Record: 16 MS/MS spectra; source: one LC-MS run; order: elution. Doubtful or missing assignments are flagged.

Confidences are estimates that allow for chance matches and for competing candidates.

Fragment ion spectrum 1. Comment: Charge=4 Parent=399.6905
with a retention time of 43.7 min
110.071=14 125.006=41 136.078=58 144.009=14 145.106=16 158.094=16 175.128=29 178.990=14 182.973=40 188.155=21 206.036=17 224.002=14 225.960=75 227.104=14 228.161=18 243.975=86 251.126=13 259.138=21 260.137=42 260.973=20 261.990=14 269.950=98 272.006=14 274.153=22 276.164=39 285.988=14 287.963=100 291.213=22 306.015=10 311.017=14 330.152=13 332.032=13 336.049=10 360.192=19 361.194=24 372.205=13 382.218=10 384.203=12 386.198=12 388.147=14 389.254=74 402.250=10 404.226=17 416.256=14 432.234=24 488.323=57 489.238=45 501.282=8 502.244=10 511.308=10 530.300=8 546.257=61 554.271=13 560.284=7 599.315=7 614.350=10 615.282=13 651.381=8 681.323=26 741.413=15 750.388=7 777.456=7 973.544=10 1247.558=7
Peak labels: no assignments
Ranking: no confident match

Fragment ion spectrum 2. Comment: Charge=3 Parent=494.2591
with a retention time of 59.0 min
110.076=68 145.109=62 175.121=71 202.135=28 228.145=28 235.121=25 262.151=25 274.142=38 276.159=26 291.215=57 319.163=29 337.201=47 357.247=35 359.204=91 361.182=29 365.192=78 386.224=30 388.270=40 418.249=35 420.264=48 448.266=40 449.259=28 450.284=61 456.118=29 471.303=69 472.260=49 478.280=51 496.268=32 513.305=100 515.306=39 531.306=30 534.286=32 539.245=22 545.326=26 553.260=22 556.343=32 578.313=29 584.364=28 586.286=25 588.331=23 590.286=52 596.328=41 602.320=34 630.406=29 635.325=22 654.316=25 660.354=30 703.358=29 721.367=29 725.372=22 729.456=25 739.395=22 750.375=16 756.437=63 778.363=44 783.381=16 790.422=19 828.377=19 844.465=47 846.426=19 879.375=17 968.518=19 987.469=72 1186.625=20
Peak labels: {"175.12": "y1", "361.18": "y3", "590.29": "y5", "365.19": "b2", "478.28": "b3", "721.37": "b5", "588.33": "b4-18", "703.36": "b5-18", "337.20": "a2", "450.28": "a3", "145.11": "tag ion"}
Ranking:
1. (+144.10)-GYLQDGLTQGER: toss-up

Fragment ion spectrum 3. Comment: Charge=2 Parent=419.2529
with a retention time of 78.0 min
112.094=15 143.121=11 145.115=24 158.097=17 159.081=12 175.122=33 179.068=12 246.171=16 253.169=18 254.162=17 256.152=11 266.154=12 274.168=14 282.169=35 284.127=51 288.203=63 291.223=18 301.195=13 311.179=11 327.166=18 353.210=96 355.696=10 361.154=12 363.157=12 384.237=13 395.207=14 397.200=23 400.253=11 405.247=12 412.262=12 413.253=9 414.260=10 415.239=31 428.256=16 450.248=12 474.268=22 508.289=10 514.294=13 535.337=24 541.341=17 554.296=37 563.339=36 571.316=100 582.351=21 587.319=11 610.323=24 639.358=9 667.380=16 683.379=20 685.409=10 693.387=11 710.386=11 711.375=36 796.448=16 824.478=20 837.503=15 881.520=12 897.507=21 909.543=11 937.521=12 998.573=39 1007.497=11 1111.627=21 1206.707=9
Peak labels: no assignments
Ranking: unknown

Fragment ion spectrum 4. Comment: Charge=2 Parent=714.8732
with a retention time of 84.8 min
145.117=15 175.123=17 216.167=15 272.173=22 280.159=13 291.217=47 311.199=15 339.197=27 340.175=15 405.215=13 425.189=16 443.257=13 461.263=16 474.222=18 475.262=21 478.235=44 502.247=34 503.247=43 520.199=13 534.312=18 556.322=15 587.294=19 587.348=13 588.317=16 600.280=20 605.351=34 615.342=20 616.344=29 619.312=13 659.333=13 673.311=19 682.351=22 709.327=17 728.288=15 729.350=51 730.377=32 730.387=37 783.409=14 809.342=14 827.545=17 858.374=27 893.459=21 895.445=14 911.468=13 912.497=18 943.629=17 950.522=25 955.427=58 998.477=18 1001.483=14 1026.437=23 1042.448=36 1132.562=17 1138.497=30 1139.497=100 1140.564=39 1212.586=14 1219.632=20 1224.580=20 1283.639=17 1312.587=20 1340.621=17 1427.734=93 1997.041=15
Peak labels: no assignments
Ranking: no confident match

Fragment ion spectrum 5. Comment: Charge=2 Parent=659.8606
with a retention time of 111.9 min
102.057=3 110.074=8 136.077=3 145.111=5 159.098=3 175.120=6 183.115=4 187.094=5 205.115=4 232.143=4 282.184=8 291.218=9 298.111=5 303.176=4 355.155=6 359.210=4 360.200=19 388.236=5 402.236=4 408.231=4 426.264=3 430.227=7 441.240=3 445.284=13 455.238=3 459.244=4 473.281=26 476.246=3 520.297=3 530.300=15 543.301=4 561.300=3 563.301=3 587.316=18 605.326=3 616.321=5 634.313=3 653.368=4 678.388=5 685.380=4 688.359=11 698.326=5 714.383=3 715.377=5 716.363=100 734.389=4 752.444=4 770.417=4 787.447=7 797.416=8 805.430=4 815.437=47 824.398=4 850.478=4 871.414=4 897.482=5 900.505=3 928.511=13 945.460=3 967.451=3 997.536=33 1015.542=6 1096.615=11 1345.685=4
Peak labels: {"175.12": "y1", "303.18": "b2", "360.20": "b3", "473.28": "b4", "530.30": "b5", "685.38": "y5-17", "543.30": "y10-18^2+", "997.54": "b9-18", "445.28": "a4"}
Ranking:
1. (+144.10)-ASGLGSLVWER: toss-up

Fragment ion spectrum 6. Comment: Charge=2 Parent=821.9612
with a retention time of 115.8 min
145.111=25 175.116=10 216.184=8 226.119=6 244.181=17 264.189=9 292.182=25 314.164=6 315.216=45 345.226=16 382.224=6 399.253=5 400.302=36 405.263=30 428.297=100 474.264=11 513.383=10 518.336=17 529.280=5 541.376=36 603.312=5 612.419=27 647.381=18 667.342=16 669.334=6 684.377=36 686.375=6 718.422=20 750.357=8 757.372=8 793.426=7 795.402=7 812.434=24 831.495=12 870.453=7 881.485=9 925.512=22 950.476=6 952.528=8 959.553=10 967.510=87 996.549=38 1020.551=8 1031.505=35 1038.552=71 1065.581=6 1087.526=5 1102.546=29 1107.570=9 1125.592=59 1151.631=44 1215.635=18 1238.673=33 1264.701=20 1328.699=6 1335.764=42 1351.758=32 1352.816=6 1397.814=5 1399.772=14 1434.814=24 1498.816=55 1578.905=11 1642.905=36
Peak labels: {"175.12": "y1", "684.38": "y6", "812.43": "y7", "925.51": "y8", "996.55": "y9", "1125.59": "y10", "1238.67": "y11", "1351.76": "y12", "292.18": "b1", "405.26": "b2", "518.34": "b3", "647.38": "b4", "718.42": "b5", "831.50": "b6", "959.55": "b7", "667.34": "y6-17", "795.40": "y7-17", "1107.57": "y10-18"}
Ranking:
1. (+144.10)-FLIEALQPQGVQR: very likely

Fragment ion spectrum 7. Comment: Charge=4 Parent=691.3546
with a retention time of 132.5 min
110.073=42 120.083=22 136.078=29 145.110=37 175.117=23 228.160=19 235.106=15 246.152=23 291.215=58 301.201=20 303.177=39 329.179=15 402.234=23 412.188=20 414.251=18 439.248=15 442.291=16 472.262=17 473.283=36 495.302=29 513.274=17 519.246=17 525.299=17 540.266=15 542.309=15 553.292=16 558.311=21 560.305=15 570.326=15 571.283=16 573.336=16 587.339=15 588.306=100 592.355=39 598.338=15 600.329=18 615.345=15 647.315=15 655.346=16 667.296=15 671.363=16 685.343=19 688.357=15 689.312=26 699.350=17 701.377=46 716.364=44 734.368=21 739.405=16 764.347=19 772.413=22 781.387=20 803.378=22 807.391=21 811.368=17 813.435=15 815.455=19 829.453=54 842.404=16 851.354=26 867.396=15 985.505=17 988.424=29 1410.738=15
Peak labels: no assignments
Ranking: unidentified

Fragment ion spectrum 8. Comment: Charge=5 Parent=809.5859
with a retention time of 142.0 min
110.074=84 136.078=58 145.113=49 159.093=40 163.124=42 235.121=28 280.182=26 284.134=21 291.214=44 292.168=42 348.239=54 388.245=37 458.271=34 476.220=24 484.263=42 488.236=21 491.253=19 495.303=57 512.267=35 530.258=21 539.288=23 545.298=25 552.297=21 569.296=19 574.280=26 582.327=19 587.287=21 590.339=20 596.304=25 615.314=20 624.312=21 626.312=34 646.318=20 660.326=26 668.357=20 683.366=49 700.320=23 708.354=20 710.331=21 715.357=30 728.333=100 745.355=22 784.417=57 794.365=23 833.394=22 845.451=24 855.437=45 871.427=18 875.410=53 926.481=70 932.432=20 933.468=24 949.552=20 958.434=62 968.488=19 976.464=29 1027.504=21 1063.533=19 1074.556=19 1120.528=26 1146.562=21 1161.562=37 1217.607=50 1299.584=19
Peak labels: no assignments
Ranking: unknown

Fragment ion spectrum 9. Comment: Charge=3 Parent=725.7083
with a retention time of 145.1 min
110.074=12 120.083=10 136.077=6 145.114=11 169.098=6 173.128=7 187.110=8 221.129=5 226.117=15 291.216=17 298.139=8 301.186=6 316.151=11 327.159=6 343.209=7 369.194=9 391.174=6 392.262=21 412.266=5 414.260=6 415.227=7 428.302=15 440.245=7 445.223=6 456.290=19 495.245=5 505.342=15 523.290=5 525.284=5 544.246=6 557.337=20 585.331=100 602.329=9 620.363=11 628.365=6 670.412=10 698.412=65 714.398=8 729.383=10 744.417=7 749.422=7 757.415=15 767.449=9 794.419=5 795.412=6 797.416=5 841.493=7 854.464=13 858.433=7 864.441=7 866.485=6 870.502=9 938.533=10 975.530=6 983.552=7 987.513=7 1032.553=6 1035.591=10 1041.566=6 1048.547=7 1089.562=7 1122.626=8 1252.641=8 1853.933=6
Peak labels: {"291.22": "y1", "391.17": "b2", "729.38": "b5", "110.07": "H immonium", "120.08": "F immonium", "136.08": "Y immonium"}
Ranking:
1. (+144.10)-MDPLQELYPFLHGQAK(+144.10): long shot
2. (+144.10)-EILGMERLQEFQHEK(+144.10): long shot
More than one peptide fits the precursor and some of the fragments.

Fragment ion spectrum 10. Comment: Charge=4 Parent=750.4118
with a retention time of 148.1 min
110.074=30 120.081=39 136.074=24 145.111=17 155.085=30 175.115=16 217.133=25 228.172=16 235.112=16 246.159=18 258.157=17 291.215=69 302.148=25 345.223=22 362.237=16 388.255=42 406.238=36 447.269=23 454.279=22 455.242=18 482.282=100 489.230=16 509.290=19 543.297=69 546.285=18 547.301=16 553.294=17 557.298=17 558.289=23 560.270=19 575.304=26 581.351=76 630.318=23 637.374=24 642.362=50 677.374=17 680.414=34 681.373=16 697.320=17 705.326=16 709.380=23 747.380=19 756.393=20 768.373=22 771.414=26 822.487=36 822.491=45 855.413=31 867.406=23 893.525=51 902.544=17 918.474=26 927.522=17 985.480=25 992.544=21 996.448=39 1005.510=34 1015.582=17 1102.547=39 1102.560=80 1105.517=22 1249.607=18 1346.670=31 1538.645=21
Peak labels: no assignments
Ranking: no confident match

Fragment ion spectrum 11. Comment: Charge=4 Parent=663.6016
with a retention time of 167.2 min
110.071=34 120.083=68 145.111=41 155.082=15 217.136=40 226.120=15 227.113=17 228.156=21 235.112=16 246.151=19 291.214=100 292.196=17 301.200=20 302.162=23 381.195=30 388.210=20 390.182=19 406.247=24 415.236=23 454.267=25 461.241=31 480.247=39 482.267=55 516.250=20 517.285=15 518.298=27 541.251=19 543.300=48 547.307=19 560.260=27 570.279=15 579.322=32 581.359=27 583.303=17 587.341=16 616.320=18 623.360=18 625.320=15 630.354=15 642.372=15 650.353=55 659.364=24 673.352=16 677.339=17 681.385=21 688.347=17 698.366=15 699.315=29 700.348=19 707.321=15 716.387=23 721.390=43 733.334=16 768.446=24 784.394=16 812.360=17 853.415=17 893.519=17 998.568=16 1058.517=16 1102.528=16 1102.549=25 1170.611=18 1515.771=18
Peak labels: no assignments
Ranking: not identified

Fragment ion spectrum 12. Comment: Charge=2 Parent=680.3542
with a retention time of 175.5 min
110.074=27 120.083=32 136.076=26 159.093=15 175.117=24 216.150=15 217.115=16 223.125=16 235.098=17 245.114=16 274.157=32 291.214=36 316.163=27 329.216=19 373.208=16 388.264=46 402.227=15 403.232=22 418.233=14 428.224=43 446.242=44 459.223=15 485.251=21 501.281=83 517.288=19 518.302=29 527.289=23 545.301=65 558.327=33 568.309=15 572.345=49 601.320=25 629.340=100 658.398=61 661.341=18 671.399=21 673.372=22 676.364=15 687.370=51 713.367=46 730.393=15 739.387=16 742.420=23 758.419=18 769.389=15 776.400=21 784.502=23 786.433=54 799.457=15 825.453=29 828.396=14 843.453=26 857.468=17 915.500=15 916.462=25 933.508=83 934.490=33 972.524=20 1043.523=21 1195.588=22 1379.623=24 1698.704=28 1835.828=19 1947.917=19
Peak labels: no assignments
Ranking: no reliable match

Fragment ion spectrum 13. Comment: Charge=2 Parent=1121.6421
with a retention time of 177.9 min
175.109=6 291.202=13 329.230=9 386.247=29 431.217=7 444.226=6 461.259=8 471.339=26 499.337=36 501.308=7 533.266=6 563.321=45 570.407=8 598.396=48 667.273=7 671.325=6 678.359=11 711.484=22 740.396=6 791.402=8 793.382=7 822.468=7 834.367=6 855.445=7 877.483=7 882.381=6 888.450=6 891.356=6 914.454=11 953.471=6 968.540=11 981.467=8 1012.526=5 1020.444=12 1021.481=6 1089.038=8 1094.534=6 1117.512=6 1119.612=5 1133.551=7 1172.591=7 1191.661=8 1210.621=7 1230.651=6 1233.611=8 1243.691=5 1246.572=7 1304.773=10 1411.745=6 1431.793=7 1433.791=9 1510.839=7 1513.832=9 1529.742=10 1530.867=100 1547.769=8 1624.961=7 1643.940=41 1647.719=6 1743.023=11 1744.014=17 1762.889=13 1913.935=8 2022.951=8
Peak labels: no assignments
Ranking: no confident match

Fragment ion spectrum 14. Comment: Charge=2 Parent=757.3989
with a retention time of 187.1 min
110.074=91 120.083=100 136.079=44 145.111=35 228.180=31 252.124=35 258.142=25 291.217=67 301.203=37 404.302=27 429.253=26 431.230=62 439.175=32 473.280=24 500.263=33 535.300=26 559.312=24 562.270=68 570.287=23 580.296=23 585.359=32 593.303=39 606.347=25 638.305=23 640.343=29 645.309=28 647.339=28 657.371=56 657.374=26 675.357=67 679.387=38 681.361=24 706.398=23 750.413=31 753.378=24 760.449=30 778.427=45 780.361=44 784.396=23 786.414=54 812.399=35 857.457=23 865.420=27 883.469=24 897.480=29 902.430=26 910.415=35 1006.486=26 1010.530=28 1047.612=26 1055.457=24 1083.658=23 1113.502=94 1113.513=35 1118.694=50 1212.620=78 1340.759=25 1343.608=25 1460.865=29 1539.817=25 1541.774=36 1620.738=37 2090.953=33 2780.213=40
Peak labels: no assignments
Ranking: no confident match

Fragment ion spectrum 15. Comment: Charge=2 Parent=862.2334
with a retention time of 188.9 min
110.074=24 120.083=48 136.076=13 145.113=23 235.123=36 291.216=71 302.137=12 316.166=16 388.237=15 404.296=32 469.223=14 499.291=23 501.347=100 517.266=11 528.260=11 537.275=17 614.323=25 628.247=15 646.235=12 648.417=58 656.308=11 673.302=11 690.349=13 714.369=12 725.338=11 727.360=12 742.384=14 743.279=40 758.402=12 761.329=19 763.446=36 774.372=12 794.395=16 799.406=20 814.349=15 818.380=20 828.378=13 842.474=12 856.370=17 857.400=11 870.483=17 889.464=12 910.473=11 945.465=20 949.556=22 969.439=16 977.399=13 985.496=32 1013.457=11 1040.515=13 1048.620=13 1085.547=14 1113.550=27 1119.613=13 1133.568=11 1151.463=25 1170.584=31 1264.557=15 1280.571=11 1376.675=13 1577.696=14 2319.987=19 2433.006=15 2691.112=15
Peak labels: no assignments
Ranking: no peptide assigned

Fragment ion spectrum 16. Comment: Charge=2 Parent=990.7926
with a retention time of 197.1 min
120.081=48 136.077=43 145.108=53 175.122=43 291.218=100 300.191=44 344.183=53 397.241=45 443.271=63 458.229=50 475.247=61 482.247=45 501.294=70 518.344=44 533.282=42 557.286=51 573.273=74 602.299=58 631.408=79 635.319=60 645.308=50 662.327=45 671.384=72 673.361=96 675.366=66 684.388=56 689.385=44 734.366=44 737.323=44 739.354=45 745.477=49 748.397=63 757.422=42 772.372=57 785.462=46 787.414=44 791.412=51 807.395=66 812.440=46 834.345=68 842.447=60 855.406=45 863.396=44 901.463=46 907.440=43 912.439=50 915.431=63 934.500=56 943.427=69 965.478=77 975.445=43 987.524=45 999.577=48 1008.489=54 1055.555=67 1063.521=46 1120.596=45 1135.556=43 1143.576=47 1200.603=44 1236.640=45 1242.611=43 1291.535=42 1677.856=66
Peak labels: no assignments
Ranking: not identified

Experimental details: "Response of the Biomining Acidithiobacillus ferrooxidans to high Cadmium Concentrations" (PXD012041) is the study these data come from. This one is from Acidithiobacillus ferrooxidans ATCC 53993. The study asks how the biomining acidophile Acidithiobacillus ferrooxidans ATCC 53993 copes with high cadmium concentrations. Cells grown without cadmium, cells adapted to 100 mM CdSO4 and cells given a 60 min shock in 75 mM CdSO4 were compared by iTRAQ 4-plex quantitative proteomics. The three labelled samples were pooled into one mix, which was injected three times as technical replicates. Recorded for this sample: strain: ATCC 53993; material: cells; itraq mix: control (114), adapted to 100 mM CdSO4 (115), 60 min shock in 75 mM CdSO4 (116). Peptides were generated by digestion with trypsin. Instrument | TripleTOF 5600.